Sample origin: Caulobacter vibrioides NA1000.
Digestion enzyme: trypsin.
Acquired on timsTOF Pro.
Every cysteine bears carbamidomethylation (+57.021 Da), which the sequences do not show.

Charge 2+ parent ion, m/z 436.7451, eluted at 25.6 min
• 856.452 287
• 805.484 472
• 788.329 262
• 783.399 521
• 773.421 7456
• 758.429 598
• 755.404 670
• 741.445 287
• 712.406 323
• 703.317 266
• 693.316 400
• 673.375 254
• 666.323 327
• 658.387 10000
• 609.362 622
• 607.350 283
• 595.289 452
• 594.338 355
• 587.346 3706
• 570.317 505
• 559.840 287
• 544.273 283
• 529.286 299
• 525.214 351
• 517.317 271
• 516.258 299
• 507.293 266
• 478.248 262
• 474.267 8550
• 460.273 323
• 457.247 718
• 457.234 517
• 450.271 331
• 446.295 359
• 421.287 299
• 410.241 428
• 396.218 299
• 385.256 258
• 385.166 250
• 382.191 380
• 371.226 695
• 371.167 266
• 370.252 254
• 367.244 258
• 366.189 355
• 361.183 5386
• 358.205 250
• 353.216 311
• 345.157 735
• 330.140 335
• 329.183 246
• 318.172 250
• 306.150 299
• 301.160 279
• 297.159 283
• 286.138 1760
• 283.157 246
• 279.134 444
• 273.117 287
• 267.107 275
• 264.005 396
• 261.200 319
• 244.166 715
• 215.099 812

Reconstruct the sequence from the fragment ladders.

The precursor, m/z 436.7451 with charge state 2+, has neutral mass 871.476 Da.

y series (read from the C-terminus; start 19.018, water plus a proton):
y? 361.183: +342.165 = a gap, perhaps R + W
y? 474.267: +113.084 = L/I
y? 587.346: +113.079 = L/I
y? 658.387: +71.041 = A
y? 773.421: +115.034 = D
Delta (MH+ - last y): 99.06 = V

With a proton (1.007) as the starting point, the b ladder from the N-terminus reads:
b2 215.099: +214.092 = a gap, perhaps D + V
b3 286.138: +71.039 = A

What the steps support is VDALL[gap 342.165]; they leave the rest open. Read L as L or I.

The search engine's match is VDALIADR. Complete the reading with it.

- ADR: calculated 342.165, observed 342.165
The whole peptide comes to 871.476 Da, against 871.476 measured.

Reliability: firm
Fragment assignments:
  658.387 y6
  474.267 y4
  773.421 y7
  361.183 y3
  587.346 y5
  286.138 b3
  215.099 b2
  755.404 y7-H2O
  457.234 y4-NH3
  570.317 y5-NH3
  273.117 y2-NH3